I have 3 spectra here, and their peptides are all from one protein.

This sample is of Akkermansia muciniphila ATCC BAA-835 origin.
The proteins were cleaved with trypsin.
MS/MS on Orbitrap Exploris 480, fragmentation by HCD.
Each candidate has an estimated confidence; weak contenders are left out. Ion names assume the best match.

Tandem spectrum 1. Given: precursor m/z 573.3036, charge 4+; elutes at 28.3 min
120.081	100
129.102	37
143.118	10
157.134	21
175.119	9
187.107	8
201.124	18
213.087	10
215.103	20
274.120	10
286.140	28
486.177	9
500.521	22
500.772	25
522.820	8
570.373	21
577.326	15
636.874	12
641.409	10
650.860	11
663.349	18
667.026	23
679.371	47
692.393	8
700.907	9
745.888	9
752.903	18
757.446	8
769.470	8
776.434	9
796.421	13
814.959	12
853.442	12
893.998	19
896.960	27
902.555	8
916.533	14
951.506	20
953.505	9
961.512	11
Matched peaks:
y1 175.119
y11++ 577.326
y12++ 650.860
y13++ 679.371
y14++ 752.903
y15++ 796.421
y16++ 853.442
y17++ 896.960
y18++ 953.505
b2 215.103
b3 286.140
a2 187.107
int LS 201.124
imm F 120.081
Matches:
1. VDAVLSNSFGFGGHNSSVIVKR | 99%
Probably co-isolated: GSFPDSADLQEVKFQAPVKAR, charge 4, m/z 573.30; its peaks: y5 570.373, y6 641.409, y7 769.470, y8 916.533

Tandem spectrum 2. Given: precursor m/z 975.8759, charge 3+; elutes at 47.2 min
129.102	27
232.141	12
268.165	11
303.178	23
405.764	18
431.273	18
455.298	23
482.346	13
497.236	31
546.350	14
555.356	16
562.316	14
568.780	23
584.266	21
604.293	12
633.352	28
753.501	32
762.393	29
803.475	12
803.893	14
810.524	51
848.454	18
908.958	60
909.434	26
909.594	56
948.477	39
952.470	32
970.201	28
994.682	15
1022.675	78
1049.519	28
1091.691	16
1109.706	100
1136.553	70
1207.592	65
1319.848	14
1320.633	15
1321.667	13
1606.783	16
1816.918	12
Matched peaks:
y2 232.141
y3 303.178
y4 431.273
y5 562.316
y6 633.352
y7 762.393
y8 948.477
y9 1049.519
y10 1136.553
y10++ 568.780
y11 1207.592
y11++ 604.293
y15 1606.783
y15++ 803.893
y17 1816.918
y17++ 908.958
y18++ 952.470
b4 482.346
b7 753.501
b8 810.524
b8++ 405.764
b9 909.594
b9++ 455.298
b10 1022.675
b11 1109.706
b11++ 555.356
b13 1319.848
b16++ 803.475
b11-H2O 1091.691
b11-H2O++ 546.350
a10 994.682
precursor-NH3+++ 970.201
int PLG 268.165
int PLGND 497.236
Matches:
1. RIVITGIGVISPLGNDLASTWEAMKAGR | 99%

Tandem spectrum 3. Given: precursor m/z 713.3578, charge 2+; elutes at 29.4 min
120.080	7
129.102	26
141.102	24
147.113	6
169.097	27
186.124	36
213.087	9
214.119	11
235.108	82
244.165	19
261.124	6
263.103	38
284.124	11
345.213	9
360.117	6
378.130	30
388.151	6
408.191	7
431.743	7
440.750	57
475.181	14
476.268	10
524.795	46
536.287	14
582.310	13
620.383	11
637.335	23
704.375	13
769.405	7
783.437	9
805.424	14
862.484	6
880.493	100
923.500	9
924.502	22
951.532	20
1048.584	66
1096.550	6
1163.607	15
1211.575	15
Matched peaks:
y1 147.113
y2 244.165
y3 345.213
y5 620.383
y6 783.437
y7 880.493
y7++ 440.750
y8 951.532
y8++ 476.268
y9 1048.584
y9++ 524.795
y10 1163.607
y10++ 582.310
b2 263.103
b3 378.130
b4 475.181
y1-H2O 129.102
y7-H2O 862.484
y7-H2O++ 431.743
b3-H2O 360.117
a2 235.108
int PA-CO 141.102
int PA 169.097
int DP 213.087
int PY 261.124
int DPA 284.124
int PYF 408.191
int PYFK 536.287
int PYFKT 637.335
int PAPYFK 704.375
imm F 120.080
Matches:
1. DFDPAPYFKTPK | 99%

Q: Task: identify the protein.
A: 3-oxoacyl-[acyl-carrier-protein] synthase 2 (Amuc_1327, B2UKM8).

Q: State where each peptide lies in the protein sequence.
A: RIVITGIGVISPLGNDLASTWEAMKAGR (5-32), DFDPAPYFKTPK (56-67), VDAVLSNSFGFGGHNSSVIVKR (392-413).

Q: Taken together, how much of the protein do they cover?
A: Sequence coverage: 62/415 residues, 15%.